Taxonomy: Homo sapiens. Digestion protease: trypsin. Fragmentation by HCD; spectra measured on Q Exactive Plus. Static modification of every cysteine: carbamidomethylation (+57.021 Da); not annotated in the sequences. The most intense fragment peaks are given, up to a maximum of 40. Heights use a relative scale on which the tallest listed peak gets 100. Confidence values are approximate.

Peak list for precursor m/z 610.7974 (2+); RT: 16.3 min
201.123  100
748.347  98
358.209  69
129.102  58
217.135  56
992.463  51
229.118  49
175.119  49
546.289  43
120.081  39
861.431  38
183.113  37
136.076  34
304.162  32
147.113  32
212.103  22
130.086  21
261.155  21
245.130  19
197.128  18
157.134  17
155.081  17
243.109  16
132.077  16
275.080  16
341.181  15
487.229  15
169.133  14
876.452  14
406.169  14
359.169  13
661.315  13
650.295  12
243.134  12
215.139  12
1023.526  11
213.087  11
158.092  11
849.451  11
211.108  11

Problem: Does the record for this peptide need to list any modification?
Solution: Nope.

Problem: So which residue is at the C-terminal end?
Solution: Arginine (R)

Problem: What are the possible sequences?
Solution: EVMISDLEER
Match confidence: 0.99

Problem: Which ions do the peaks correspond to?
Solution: 158.092: y1-NH3, 175.119: y1, 201.123: a2, 211.108: b2-H2O, 215.139: int(LE-CO), 217.135: int(MI-CO), 229.118: b2, 243.134: int(LE), 245.130: int(MI), 304.162: y2, 546.289: y4, 661.315: y5, 748.347: y6, 861.431: y7, 992.463: y8

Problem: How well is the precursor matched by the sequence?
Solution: By calculation the m/z is 610.7950, which means an error of +3.9 ppm.